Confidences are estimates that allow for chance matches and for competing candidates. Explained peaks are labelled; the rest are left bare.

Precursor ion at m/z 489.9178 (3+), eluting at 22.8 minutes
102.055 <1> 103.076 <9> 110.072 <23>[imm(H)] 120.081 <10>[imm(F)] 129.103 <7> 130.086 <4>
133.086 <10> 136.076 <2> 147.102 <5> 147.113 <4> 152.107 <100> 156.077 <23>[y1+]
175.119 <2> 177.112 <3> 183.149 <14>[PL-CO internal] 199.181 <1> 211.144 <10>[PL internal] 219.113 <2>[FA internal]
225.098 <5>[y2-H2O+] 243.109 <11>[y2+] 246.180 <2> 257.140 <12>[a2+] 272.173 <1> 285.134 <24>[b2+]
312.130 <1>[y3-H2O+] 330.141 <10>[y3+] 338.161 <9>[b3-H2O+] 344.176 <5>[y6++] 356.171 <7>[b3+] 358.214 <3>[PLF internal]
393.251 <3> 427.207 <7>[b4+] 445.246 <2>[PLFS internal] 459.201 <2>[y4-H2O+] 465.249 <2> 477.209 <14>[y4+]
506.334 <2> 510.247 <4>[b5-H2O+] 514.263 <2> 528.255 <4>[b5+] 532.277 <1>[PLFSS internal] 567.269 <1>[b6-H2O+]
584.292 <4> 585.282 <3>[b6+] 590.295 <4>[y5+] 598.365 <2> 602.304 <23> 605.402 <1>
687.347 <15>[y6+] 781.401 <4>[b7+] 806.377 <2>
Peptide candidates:
1) HFAATGK(cr)PLFSSH (0.90)
Mods: crotonylation on K7 | Formula: C69H98N18O18 | Theoretical neutral mass: 1466.7306 Da | Precursor error: +0.6 ppm | Bond coverage: 11 of 12 | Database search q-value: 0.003 | Species: Escherichia coli

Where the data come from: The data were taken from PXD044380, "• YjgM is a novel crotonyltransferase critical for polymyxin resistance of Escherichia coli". Derived from Escherichia coli. Whole-cell protein digested with trypsin; crotonyl-lysine peptides enriched with anti-crotonyl resin; nanoLC on a 15 cm C18 column with a 40 min gradient; NSI Q Exactive Plus MS/MS. Digestion was done with trypsin. Fragmentation type: HCD.